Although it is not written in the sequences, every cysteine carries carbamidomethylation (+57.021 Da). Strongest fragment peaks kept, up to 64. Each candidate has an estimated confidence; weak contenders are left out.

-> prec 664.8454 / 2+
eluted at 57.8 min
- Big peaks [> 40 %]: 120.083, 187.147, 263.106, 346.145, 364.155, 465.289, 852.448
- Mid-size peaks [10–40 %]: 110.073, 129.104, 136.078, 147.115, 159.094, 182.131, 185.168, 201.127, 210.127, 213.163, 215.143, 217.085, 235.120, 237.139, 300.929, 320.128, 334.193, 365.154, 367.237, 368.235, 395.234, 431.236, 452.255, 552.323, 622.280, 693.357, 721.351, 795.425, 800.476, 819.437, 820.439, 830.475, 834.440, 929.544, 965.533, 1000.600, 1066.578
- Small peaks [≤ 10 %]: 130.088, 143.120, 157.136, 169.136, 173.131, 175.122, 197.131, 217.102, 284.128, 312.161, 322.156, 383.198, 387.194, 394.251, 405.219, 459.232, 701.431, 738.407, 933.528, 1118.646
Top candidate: FDTLGGWSPHVL (firm, 99%)
Mods: none
Precursor mass error: +15.2 ppm
Backbone bonds with an ion: 8 of 11
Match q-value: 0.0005
Observed mass: 1327.676 Da
Order not shown by the fragments: F1-D2, H10-L12
Assigned peaks:
110.073  immonium H
120.083  immonium F
159.094  immonium W
187.147  int. TL-CO
197.131  int. TL-H2O
213.163  y2-H2O
215.143  int. TL
217.085  int. DT
237.139  int. HV
263.106  b2
322.156  int. SPH
334.193  int. PHV
346.145  b3-H2O
364.155  b3
368.235  y3
387.194  int. DTLG
459.232  b4-H2O
465.289  y4
552.323  y5
738.407  y6
795.425  y7
834.440  y8-H2O
852.448  y8
965.533  y9
1066.578  y10

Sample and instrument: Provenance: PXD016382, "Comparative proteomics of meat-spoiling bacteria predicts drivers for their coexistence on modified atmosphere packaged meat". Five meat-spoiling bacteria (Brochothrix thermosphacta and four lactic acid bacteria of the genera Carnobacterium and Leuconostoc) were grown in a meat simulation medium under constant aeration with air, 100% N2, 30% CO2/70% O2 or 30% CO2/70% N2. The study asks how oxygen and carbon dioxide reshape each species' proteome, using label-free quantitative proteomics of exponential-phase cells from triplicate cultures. Sample conditions: material: bacterial cells; medium: meat simulation medium; time: exponential growth phase. Protease: trypsin. Fragmentation by HCD; spectra measured on Q Exactive HF-X.